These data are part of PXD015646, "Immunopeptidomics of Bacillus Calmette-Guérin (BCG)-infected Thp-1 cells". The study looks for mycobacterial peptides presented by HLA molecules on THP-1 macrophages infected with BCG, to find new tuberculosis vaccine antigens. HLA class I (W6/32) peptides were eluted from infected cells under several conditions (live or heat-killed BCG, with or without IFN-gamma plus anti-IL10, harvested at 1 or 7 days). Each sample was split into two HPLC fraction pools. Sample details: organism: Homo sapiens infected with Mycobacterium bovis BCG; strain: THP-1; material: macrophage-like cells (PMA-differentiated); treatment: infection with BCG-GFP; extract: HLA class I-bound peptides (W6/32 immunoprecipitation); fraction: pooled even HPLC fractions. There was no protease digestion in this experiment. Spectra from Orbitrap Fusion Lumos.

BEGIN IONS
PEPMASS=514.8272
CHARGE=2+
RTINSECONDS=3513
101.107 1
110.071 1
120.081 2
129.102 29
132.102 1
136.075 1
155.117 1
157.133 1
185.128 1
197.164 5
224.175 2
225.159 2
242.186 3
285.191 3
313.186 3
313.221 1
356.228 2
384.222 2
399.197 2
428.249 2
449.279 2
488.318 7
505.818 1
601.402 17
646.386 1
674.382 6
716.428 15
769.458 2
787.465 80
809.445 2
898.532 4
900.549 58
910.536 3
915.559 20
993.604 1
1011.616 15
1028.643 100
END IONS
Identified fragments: [(132.102, "y1 +I"), (488.318, "y4 +SLR"), (601.402, "y5 +L"), (716.428, "y6 +D"), (787.465, "y7 +A"), (900.549, "y8 +L"), (242.186, "b2 +KL"), (313.221, "b3 +A"), (428.249, "b4 +D"), (449.279, "b8^2"), (769.458, "y7-H2O"), (224.175, "b2-H2O"), (225.159, "b2-NH3"), (101.107, "a1"), (505.818, "prec-H2O^2"), (1028.643, "prec"), (157.133, "int LA-CO"), (185.128, "int LA")]
Sequence: KLADLSLRI
Estimated probability: 55%
Runners-up: IKADILRSL [45%]